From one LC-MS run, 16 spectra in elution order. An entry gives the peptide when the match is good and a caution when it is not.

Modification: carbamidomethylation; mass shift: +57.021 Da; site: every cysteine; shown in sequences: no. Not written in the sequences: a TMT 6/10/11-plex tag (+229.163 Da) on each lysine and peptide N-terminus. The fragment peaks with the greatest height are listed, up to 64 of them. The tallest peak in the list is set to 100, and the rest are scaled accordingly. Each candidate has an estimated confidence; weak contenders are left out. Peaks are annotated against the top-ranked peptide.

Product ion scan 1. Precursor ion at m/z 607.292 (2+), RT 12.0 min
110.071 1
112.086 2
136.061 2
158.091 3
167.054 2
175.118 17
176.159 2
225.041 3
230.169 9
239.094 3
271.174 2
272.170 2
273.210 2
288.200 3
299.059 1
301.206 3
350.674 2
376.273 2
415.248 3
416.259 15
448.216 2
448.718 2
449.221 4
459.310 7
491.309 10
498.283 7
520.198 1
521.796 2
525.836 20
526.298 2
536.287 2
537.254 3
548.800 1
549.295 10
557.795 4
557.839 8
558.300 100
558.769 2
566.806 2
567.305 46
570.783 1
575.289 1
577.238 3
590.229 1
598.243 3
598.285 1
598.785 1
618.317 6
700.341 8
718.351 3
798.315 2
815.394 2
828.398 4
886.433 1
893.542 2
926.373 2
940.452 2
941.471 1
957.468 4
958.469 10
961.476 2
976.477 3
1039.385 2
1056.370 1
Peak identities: 175.118 = y1 | 288.200 = y2 | 416.259 = y3 | 618.317 = y5 | 301.206 = b1 | 415.248 = b2 | 798.315 = b5 | 926.373 = b6 | 158.091 = y1-NH3 | 271.174 = y2-NH3 | 815.394 = y7-H3PO4 | 498.283 = b3-H3PO4 | 700.341 = b5-H3PO4 | 828.398 = b6-H3PO4 | 273.210 = a1 | 558.300 = precursor-H3PO4++ | 598.285 = precursor-H2O++ | 112.086 = imm R-NH3 | 230.169 = tag ion | 598.785 = precursor-H2O++ isotope
Best candidate: ANT(ph)SDQIR [confident, 98%]
Modified residues: phosphorylation on T3 | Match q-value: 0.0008 | Stretches of unproven order: S4-D5

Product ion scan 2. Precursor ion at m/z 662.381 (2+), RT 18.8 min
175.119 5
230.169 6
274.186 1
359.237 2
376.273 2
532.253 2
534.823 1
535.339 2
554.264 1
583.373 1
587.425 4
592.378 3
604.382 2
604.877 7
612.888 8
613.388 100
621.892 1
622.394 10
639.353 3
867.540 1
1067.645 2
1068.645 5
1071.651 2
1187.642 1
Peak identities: 175.119 = y1 | 359.237 = y3 | 587.425 = b1 | 639.353 = y6-H3PO4 | 867.540 = b4-H3PO4 | 613.388 = precursor-H3PO4++ | 230.169 = tag ion
Best candidate: KPNS(ph)ALR [probable, 95%]
Modified residues: phosphorylation on S4 | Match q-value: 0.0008 | Stretches of unproven order: P2-S4, A5-L6

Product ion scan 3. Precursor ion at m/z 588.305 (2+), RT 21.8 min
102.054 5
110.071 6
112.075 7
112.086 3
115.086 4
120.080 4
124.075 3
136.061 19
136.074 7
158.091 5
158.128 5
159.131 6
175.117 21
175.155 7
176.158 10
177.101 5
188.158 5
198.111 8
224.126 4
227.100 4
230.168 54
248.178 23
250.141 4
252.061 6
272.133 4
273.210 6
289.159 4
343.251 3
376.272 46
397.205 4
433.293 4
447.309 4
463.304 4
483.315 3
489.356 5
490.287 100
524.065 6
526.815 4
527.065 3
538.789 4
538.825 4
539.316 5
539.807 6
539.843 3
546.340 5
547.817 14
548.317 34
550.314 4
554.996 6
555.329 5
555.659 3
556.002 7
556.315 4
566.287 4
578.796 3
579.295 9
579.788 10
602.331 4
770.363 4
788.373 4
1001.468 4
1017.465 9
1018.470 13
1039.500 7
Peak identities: 175.117 = y1 | 289.159 = y2 | 343.251 = b1 | 788.373 = b4 | 158.091 = y1-NH3 | 272.133 = y2-NH3 | 770.363 = b4-H2O | 539.316 = precursor-H3PO4++ | 579.295 = precursor-H2O++ | 579.788 = precursor-NH3++ | 112.086 = imm R-NH3 | 136.074 = imm Y | 230.168 = tag ion
Best candidate: IY(ph)TTVNR [probable, 85%]
Modified residues: phosphorylation on Y2 | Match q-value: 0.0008 | Stretches of unproven order: Y2-T4

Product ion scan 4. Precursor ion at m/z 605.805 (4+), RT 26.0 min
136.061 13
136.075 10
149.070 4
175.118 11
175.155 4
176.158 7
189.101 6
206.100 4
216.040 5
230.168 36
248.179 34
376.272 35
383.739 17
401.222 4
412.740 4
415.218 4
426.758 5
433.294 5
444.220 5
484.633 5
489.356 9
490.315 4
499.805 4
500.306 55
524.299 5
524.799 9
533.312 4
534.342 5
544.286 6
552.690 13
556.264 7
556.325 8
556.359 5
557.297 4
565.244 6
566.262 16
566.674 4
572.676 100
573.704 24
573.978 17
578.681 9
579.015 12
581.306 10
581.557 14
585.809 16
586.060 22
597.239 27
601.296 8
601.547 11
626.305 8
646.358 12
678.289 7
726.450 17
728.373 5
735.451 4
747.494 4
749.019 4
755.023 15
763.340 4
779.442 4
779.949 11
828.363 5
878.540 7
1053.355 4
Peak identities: 175.118 = y1 | 383.739 = y4++ | 533.312 = y7++ | 646.358 = y9++ | 626.305 = y13+++ | 544.286 = b3 | 415.218 = b5++ | 565.244 = b7++ | 678.289 = b9++ | 763.340 = b11++ | 524.799 = y7-NH3++ | 581.306 = precursor-H3PO4++++ | 601.296 = precursor-H2O++++ | 601.547 = precursor-NH3++++ | 136.075 = imm Y | 216.040 = imm Y(ph) | 230.168 = tag ion | 581.557 = precursor-H3PO4++++ isotope
Best candidate: QADREGY(ph)PEVAEAYKR [probable, 90%]
Modified residues: phosphorylation on Y7 | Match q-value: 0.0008 | Stretches of unproven order: Q1-D3, R4-E5, G6-Y7, P8-E9, V10-A11, A13-K15

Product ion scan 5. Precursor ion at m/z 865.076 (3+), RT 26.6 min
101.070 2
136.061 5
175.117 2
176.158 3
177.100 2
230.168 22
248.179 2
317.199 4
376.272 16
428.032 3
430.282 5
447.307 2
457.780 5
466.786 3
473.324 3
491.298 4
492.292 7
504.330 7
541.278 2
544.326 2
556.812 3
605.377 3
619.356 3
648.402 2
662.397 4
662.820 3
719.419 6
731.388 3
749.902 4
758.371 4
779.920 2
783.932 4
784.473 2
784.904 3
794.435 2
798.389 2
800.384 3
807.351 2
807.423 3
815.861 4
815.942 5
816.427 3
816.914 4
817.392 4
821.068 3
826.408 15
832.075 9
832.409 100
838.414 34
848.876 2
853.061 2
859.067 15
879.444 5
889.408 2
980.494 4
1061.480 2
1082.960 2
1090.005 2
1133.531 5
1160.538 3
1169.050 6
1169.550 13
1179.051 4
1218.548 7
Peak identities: 376.272 = y1 | 447.307 = y2 | 504.330 = y3 | 605.377 = y4 | 662.397 = y5 | 719.419 = y6 | 879.444 = y7 | 980.494 = y8 | 317.199 = b1 | 430.282 = b2 | 544.326 = b3 | 457.780 = b6++ | 541.278 = b7++ | 662.820 = b9++ | 807.351 = b11++ | 1090.005 = y18-H3PO4++ | 492.292 = b7-H3PO4++ | 556.812 = b8-H3PO4++ | 758.371 = b11-H3PO4++ | 848.876 = b12-H2O++ | 832.409 = precursor-H3PO4+++ | 859.067 = precursor-H2O+++ | 230.168 = tag ion
Best candidate: SINITRS(ph)ENCETCGGTGAK [probable, 90%] / SINIT(ph)RSENCETCGGTGAK [unlikely, 10%]
Too few site-determining ions to place the modification firmly.
Modified residues: phosphorylation on S7 | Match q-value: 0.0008 | Stretches of unproven order: I4-R6, E8-N9, C10-E11

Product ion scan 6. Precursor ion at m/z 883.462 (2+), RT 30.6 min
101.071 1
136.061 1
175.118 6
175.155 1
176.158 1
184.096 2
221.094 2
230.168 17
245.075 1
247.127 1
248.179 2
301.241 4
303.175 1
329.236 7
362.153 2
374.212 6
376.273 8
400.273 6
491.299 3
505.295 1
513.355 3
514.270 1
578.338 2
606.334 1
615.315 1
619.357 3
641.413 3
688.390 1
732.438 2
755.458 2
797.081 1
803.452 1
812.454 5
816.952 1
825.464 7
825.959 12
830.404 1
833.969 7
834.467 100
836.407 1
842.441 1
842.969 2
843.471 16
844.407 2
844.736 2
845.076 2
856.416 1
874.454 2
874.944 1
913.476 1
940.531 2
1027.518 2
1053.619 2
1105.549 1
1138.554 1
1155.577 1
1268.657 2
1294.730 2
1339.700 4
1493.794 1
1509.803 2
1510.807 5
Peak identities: 175.118 = y1 | 303.175 = y2 | 374.212 = y3 | 329.236 = b1 | 400.273 = b2 | 513.355 = b3 | 641.413 = b4 | 755.458 = b5 | 940.531 = b7 | 1053.619 = b8 | 514.270 = y5-H3PO4 | 615.315 = y6-H3PO4 | 842.441 = y8-H3PO4 | 913.476 = y9-H3PO4 | 1027.518 = y10-H3PO4 | 1155.577 = y11-H3PO4 | 1268.657 = y12-H3PO4 | 1339.700 = y13-H3PO4 | 1294.730 = b11-H3PO4 | 301.241 = a1 | 834.467 = precursor-H3PO4++ | 874.454 = precursor-H2O++ | 874.944 = precursor-NH3++ | 101.071 = imm Q | 230.168 = tag ion
Best candidate: VALQNANLTGT(ph)AQR [probable, 95%] / VALQNANLT(ph)GTAQR [unlikely, 5%]
Too few site-determining ions to place the modification firmly.
Modified residues: phosphorylation on T11 | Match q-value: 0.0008 | Stretches of unproven order: A6-N7, T9-T11

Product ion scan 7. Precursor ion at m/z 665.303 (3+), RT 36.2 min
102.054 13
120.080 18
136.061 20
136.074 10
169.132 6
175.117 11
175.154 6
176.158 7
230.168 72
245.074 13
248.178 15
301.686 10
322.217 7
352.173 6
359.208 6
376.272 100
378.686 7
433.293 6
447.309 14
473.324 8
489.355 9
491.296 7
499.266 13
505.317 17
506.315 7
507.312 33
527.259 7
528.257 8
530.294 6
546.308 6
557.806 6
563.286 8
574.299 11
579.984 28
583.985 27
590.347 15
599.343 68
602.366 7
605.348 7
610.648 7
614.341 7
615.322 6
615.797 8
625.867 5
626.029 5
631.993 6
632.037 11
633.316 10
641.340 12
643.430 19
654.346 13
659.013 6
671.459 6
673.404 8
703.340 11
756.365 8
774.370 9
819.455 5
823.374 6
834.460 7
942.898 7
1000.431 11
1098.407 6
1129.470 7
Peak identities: 376.272 = y1 | 507.312 = y2 | 654.346 = y3 | 1098.407 = b7 | 528.257 = b3-H3PO4 | 641.340 = b4-H3PO4 | 756.365 = b5-H3PO4 | 1000.431 = b7-H3PO4 | 1129.470 = b8-H3PO4 | 102.054 = imm E | 230.168 = tag ion
Best candidate: NDS(ph)IDEDELM(ox)MK [confident, 98%]
Modified residues: phosphorylation on S3 and oxidation on M10 | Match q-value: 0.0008 | Stretches of unproven order: N1-D7, E8-L9

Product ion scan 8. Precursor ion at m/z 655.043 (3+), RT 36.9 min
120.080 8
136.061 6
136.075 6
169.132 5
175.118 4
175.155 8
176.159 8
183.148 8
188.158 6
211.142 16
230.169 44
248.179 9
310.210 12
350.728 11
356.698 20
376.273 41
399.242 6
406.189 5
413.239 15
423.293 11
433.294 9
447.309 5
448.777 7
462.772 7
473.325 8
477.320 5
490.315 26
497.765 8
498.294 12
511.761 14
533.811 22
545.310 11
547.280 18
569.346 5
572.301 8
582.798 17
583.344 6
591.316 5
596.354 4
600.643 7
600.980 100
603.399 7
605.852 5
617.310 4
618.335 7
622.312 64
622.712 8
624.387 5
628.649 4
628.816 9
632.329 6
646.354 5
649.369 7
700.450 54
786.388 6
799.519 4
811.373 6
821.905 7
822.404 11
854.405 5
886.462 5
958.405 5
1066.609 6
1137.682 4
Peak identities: 376.273 = y1 | 490.315 = y2 | 603.399 = y3 | 700.450 = y4 | 350.728 = y4++ | 799.519 = y5 | 511.761 = b6++ | 547.280 = b7++ | 582.798 = b8++ | 632.329 = b9++ | 356.698 = b4-H3PO4++ | 413.239 = b5-H3PO4++ | 462.772 = b6-H3PO4++ | 498.294 = b7-H3PO4++ | 1066.609 = b8-H3PO4 | 533.811 = b8-H3PO4++ | 583.344 = b9-H3PO4++ | 649.369 = precursor-NH3+++ | 310.210 = VPL internal | 230.169 = tag ion
Best candidate: QRES(ph)IVAAVPLNK [confident, 99%]
Modified residues: phosphorylation on S4 | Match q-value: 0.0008 | Stretches of unproven order: Q1-V6

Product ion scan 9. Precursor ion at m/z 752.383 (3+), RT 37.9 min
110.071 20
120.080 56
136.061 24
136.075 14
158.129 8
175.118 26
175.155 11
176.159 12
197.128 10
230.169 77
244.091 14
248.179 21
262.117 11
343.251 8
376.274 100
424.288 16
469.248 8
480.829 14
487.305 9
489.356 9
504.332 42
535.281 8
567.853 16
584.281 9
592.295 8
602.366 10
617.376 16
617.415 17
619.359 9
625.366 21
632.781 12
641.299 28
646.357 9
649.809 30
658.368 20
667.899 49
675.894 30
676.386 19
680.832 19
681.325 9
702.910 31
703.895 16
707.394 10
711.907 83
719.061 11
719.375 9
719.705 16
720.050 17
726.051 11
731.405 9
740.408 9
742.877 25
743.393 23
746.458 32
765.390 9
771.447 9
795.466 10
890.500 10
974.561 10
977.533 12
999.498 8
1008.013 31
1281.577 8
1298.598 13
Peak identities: 376.274 = y1 | 504.332 = y2 | 617.415 = y3 | 746.458 = y4 | 974.561 = y6 | 343.251 = b1 | 658.368 = b4 | 771.447 = b5 | 487.305 = y2-NH3 | 230.169 = tag ion
Best candidate: INSNLS(ph)NNDDIELQK [confident, 99%]
Modified residues: phosphorylation on S6 | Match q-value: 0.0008 | Stretches of unproven order: N2-N4, S6-D9, D10-I11

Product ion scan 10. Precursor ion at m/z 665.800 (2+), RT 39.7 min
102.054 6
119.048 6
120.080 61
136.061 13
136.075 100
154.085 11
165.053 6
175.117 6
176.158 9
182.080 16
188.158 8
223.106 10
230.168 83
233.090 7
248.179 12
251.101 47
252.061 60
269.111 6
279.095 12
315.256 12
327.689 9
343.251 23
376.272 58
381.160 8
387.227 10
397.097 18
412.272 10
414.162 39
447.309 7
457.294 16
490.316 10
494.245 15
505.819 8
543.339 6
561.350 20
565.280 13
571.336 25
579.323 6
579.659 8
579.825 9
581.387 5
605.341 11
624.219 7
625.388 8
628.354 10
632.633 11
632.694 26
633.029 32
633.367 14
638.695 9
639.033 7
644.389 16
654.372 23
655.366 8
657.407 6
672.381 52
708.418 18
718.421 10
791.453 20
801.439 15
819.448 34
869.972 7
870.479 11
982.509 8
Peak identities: 182.080 = y1 | 343.251 = b1 | 457.294 = b2 | 571.336 = b3 | 672.381 = b4 | 819.448 = b5 | 982.509 = b6 | 251.101 = y2-H3PO4 | 414.162 = y3-H3PO4 | 654.372 = b4-H2O | 801.439 = b5-H2O | 315.256 = a1 | 543.339 = a3 | 644.389 = a4 | 791.453 = a5 | 120.080 = imm F | 136.075 = imm Y | 230.168 = tag ion
Best candidate: INNTFYS(ph)Y [confident, 99%]
Modified residues: phosphorylation on S7 | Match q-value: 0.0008 | Stretches of unproven order: none

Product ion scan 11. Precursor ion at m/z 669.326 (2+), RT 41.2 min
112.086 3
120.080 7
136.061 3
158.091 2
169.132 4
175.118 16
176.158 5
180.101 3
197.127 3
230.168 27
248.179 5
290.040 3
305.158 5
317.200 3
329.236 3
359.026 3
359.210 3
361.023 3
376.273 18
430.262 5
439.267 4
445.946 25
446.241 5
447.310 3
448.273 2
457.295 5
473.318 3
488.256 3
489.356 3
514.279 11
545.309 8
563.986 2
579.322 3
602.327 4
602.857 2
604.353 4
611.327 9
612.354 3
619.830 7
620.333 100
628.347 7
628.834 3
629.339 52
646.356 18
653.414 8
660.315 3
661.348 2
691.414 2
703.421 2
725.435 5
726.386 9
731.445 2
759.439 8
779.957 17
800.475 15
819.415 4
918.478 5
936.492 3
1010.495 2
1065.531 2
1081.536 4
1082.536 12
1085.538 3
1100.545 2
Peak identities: 175.118 = y1 | 579.322 = y5 | 726.386 = y6 | 317.200 = b1 | 158.091 = y1-NH3 | 305.158 = y2-NH3 | 514.279 = b3-H3PO4 | 661.348 = b4-H3PO4 | 819.415 = b6-H3PO4 | 918.478 = b7-H3PO4 | 620.333 = precursor-H3PO4++ | 660.315 = precursor-H2O++ | 112.086 = imm R-NH3 | 120.080 = imm F | 230.168 = tag ion
Best candidate: SNT(ph)FSAVFR [probable, 85%] / S(ph)NTFSAVFR [unlikely, 15%]
Too few site-determining ions to place the modification firmly.
Modified residues: phosphorylation on T3 | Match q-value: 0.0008 | Stretches of unproven order: N2-T3, S5-F8

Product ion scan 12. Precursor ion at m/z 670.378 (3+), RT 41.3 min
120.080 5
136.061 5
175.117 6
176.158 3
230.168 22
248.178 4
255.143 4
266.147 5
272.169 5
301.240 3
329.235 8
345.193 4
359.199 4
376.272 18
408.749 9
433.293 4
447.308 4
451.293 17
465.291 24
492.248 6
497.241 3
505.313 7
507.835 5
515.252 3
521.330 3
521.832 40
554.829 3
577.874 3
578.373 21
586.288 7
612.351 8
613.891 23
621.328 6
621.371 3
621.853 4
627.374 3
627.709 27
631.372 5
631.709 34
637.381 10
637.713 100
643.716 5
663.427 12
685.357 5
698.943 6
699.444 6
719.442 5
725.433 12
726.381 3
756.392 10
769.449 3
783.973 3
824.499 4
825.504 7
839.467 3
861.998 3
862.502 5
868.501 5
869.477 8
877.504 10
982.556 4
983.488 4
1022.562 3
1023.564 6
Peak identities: 175.117 = y1 | 272.169 = y2 | 359.199 = y3 | 345.193 = b1 | 408.749 = b3++ | 465.291 = b4++ | 521.832 = b5++ | 578.373 = b6++ | 613.891 = b7++ | 663.427 = b8++ | 698.943 = b9++ | 869.477 = b12++ | 255.143 = y2-NH3 | 515.252 = y5-H3PO4 | 586.288 = y6-H3PO4 | 685.357 = y7-H3PO4 | 756.392 = y8-H3PO4 | 982.556 = y10-H3PO4 | 783.973 = y13-H3PO4++ | 637.713 = precursor-H3PO4+++ | 230.168 = tag ion | 699.444 = b9++ isotope
Best candidate: DKNILIAVASS(ph)SPR [possible, 45%] / DKNILIAVAS(ph)SSPR [possible, 40%] / DKNILIAVASSS(ph)PR [unlikely, 15%]
Too few site-determining ions to place the modification firmly.

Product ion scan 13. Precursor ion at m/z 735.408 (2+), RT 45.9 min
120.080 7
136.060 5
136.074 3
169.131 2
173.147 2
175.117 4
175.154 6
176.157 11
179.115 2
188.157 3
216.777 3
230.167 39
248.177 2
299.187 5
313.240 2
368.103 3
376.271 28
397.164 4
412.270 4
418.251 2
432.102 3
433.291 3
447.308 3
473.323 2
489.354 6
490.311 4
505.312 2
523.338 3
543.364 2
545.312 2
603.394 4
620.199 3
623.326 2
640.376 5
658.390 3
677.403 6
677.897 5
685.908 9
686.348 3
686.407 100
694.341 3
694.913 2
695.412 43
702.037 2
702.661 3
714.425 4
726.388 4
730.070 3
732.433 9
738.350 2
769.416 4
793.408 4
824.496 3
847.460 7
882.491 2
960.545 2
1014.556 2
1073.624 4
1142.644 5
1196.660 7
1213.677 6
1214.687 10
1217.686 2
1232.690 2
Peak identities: 376.271 = y1 | 490.311 = y2 | 603.394 = y3 | 732.433 = y4 | 847.460 = y5 | 960.545 = y6 | 1073.624 = y7 | 397.164 = b1 | 623.326 = b3 | 738.350 = b4 | 714.425 = y4-H2O | 412.270 = b2-H3PO4 | 640.376 = b4-H3PO4 | 769.416 = b5-H3PO4 | 882.491 = b6-H3PO4 | 686.407 = precursor-H3PO4++ | 726.388 = precursor-H2O++ | 230.167 = tag ion
Best candidate: S(ph)LLDELNK [confident, 99%]
Modified residues: phosphorylation on S1 | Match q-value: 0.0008 | Stretches of unproven order: none

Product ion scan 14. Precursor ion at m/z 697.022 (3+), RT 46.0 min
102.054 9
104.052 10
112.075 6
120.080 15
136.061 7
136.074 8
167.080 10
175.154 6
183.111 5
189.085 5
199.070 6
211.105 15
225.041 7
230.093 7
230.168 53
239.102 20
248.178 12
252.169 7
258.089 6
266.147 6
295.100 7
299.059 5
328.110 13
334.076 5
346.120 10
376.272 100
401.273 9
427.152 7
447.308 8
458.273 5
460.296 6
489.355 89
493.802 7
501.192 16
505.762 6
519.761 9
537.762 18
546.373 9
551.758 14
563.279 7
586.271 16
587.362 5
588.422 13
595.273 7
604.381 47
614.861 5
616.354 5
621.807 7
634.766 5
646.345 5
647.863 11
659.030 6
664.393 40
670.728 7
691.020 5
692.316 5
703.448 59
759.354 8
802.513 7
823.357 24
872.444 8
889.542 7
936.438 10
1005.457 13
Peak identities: 376.272 = y1 | 489.355 = y2 | 604.381 = y3 | 703.448 = y4 | 802.513 = y5 | 889.542 = y6 | 493.802 = y7++ | 692.316 = b4 | 823.357 = b5 | 936.438 = b6 | 759.354 = b5-CH4SO | 872.444 = b6-CH4SO | 1005.457 = b7-H3PO4 | 104.052 = imm M | 230.168 = tag ion
Best candidate: M(ox)NNSMIS(ph)PSVVDLK [probable, 95%]
Modified residues: oxidation on M1 and phosphorylation on S7 | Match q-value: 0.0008 | Stretches of unproven order: M1-S4

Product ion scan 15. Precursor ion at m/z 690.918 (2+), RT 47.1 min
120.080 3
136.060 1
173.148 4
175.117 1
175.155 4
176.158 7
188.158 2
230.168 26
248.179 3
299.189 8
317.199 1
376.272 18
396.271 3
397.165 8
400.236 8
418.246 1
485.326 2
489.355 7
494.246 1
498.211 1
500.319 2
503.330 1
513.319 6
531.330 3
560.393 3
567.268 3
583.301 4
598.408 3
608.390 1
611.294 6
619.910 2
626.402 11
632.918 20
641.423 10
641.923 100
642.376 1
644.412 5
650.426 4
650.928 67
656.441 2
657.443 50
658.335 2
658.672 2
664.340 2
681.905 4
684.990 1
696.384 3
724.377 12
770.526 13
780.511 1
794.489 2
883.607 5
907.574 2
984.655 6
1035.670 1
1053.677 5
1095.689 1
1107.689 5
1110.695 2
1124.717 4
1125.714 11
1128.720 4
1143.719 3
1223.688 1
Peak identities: 376.272 = y1 | 489.355 = y2 | 560.393 = y3 | 657.443 = y4 | 770.526 = y5 | 883.607 = y6 | 984.655 = y7 | 397.165 = b1 | 498.211 = b2 | 611.294 = b3 | 724.377 = b4 | 400.236 = b2-H3PO4 | 513.319 = b3-H3PO4 | 626.402 = b4-H3PO4 | 794.489 = b6-H3PO4 | 907.574 = b7-H3PO4 | 583.301 = a3 | 696.384 = a4 | 641.923 = precursor-H3PO4++ | 681.905 = precursor-H2O++ | 230.168 = tag ion
Best candidate: S(ph)TILPALK [confident, 98%]
Modified residues: phosphorylation on S1 | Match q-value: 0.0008 | Stretches of unproven order: none

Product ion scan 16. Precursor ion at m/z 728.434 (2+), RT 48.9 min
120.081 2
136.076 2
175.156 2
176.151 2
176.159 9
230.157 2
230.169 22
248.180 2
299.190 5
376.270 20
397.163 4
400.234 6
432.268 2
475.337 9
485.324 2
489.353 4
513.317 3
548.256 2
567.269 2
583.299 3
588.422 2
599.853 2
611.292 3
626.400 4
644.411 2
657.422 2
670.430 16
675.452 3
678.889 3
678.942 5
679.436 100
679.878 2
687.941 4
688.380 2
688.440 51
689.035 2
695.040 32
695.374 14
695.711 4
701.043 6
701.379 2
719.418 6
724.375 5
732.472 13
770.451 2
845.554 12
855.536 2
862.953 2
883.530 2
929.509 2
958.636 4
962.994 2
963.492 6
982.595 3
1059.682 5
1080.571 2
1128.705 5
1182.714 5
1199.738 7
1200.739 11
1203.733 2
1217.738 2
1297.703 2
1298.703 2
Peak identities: 376.270 = y1 | 475.337 = y2 | 588.422 = y3 | 675.452 = y4 | 732.472 = y5 | 845.554 = y6 | 958.636 = y7 | 1059.682 = y8 | 397.163 = b1 | 611.292 = b3 | 724.375 = b4 | 1080.571 = b8 | 400.234 = b2-H3PO4 | 513.317 = b3-H3PO4 | 626.400 = b4-H3PO4 | 770.451 = b6-H3PO4 | 883.530 = b7-H3PO4 | 963.492 = b7-H2O | 982.595 = b8-H3PO4 | 583.299 = a3 | 679.436 = precursor-H3PO4++ | 719.418 = precursor-H2O++
Best candidate: S(ph)TILGSIVK [confident, 99%]
Modified residues: phosphorylation on S1 | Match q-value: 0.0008 | Stretches of unproven order: none

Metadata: Sample: Clostridium acetobutylicum. Phosphoproteomic comparison of Clostridium acetobutylicum strains, including a histidine kinase (bfcK) disruptant that loses biofilm formation, grown in P2 medium. Cells were sampled at 12 h (exponential) and 36 h (solventogenesis) and analysed by TMT-labelled proteomics and phosphoproteomics. Cells ground in liquid nitrogen, lysed in urea, trypsin digested, TMT labelled, high-pH reverse-phase fractionation, IMAC phosphopeptide enrichment, LC-MS/MS on Q Exactive. Sample details: medium: P2 fermentation medium. Proteolysis: trypsin. The fragmentation method was HCD, and the measurements were made on Q Exactive.